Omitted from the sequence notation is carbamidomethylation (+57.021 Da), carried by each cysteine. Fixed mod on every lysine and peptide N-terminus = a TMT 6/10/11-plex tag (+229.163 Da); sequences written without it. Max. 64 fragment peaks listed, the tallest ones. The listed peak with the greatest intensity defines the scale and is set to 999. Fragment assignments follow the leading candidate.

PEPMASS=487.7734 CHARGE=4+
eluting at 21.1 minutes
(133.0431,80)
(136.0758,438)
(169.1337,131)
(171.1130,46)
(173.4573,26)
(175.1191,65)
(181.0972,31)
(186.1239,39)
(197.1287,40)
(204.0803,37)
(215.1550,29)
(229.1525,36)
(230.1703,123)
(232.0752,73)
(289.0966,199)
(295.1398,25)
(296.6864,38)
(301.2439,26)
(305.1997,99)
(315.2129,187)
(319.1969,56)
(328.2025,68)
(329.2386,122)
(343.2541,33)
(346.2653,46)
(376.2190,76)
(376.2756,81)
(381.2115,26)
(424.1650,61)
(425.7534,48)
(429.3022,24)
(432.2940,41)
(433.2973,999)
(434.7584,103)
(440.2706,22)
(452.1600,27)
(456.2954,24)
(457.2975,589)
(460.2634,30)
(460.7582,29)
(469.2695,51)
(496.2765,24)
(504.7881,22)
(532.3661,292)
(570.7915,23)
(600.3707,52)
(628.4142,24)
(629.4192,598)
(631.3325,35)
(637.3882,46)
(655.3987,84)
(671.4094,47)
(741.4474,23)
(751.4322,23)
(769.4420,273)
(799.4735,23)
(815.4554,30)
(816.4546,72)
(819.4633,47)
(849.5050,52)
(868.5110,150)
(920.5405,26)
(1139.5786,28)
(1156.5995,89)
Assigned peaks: 376.2756 y(1) | 433.2973 y(2) | 532.3661 y(3) | 629.4192 y(4) | 315.2129 y(4)^2 | 849.5050 y(6) | 920.5405 y(7) | 329.2386 b(1) | 457.2975 b(2) | 655.3987 b(4) | 769.4420 b(5) | 868.5110 b(6) | 1156.5995 b(9) | 440.2706 b(2)-NH3 | 637.3882 b(4)-H2O | 751.4322 b(5)-H2O | 1139.5786 b(9)-NH3 | 301.2439 a(1) | 429.3022 a(2) | 741.4474 a(5) | 169.1337 internal PV-CO | 197.1287 internal PV | 204.0803 internal CA-CO | 232.0752 internal CA | 289.0966 internal CAG | 452.1600 internal CAGY | 133.0431 immonium C(cam) | 136.0758 immonium Y | 230.1703 whole tag
Leading candidate: VQPTNVCAGYPVGK (confidence 0.99)
PTMs: only the fixed ones
Formula: C81[13C]8H144N20[15N]2O24S
Monoisotopic mass: 1947.0654 Da
Intensity explained: 76%
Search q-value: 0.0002
Taxon: Homo sapiens
Residues whose order the peaks leave open: P3-T4

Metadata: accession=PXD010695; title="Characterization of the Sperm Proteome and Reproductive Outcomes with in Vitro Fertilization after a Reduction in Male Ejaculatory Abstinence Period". Sample organism: Homo sapiens. The sample: material: sperm from semen; clinical group: normal. Proteolytic enzyme: trypsin. Setup: Orbitrap Fusion, HCD.